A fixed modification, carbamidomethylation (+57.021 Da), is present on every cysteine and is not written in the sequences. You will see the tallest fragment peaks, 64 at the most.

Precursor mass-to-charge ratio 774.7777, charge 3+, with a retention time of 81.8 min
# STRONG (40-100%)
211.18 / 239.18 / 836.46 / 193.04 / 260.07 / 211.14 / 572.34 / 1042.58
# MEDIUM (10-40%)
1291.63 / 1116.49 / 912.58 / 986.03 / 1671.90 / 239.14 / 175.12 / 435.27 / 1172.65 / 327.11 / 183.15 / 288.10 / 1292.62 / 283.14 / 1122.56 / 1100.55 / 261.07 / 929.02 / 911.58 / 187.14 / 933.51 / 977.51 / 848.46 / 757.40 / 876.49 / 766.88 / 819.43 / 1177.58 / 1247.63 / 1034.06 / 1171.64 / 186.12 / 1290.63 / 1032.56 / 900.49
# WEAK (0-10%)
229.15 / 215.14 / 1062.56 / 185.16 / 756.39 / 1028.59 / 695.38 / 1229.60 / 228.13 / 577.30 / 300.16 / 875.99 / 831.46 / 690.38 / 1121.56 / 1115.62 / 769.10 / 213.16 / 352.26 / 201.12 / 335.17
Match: (+26.02)-LVINGKPITIFQERDPTNIK
Probability correct: 35%
Alternative assignments: other, 65%
Identified fragments: 211.18: a2+, 239.18: b2+, 300.16: internal NGK, 352.26: b3+, 572.34: y5+, 769.10: p-NH3+++, 836.46: y14++, 875.99: b15++, 876.49: b15++ isotope, 900.49: y15++, 929.02: y16++, 977.51: y17-NH3++, 986.03: y17++, 1034.06: y18-NH3++, 1042.58: y18++, 1100.55: y9+, 1247.63: y10+, 1671.90: y14+

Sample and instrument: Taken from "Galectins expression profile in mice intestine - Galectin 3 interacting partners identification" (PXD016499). In terms of species, the sample is from Mus musculus. Experimental condition: strain: C57BL/6; material: jejunum enterocytes. Proteolytic enzyme: trypsin. Peptides were fragmented with HCD.